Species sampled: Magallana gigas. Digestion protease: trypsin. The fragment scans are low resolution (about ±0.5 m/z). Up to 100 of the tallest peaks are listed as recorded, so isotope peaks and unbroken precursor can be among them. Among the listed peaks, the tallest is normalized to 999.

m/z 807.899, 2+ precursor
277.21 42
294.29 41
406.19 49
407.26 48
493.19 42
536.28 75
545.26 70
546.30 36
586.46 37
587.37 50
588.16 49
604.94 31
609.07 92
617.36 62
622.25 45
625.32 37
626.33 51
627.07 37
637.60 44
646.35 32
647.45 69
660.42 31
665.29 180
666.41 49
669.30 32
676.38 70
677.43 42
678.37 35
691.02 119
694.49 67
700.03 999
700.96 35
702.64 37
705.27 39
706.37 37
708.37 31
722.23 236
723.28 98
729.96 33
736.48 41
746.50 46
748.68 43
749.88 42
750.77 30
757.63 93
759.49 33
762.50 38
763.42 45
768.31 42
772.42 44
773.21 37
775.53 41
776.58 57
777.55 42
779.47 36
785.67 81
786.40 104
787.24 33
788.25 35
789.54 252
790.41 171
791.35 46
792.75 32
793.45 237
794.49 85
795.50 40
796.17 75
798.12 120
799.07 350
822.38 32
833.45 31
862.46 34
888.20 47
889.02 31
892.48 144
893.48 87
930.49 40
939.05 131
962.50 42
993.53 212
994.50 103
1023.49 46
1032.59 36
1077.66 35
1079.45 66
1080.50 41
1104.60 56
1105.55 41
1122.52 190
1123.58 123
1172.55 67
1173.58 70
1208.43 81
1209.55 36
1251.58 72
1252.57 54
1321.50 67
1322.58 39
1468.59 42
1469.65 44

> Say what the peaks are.
| m/z | ion |
|---|---|
| 294.29 | y2 |
| 407.26 | y3 |
| 536.28 | y4 |
| 665.29 | y5 |
| 793.45 | y6 |
| 892.48 | y7 |
| 993.53 | y8 |
| 1122.52 | y9 |
| 1251.58 | y10 |
| 626.33 | y10^2+ |
| 700.03 | y11^2+ |
| 757.63 | y12^2+ |
| 493.19 | b4 |
| 622.25 | b5 |
| 723.28 | b6 |
| 822.38 | b7 |
| 1079.45 | b9 |
| 1208.43 | b10 |
| 1321.50 | b11 |
| 1468.59 | b12 |
| 277.21 | y2-NH3 |
| 1104.60 | y9-H2O |
| 691.02 | y11-H2O^2+ |
| 705.27 | b6-H2O |
| 799.07 | p-H2O^2+ |
| 666.41 | y5 isotope |
| 794.49 | y6 isotope |
| 893.48 | y7 isotope |
| 994.50 | y8 isotope |
| 1080.50 | b9 isotope |
| 1123.58 | y9 isotope |
| 1209.55 | b10 isotope |
| 1252.57 | y10 isotope |
| 1322.58 | b11 isotope |
| 1469.65 | b12 isotope |

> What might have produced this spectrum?
TDFEETVKEELFK
Probability correct: 0.99